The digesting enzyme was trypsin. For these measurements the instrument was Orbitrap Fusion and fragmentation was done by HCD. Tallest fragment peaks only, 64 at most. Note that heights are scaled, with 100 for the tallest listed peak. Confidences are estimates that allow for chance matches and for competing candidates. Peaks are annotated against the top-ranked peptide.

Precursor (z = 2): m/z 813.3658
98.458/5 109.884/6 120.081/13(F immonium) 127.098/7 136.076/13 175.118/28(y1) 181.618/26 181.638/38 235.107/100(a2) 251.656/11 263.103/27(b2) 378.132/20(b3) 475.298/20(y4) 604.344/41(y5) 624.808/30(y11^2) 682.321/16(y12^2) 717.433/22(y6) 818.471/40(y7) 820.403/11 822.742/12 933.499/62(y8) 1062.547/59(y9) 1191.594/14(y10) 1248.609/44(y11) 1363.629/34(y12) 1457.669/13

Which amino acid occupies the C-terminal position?
Arginine, written R.

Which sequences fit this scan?
DFDGEEDTLEATKR
Confidence: confident, 99%

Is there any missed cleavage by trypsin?
n = 1; after K13.

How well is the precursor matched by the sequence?
m/z (calc) = 813.3681; error = -2.8 ppm.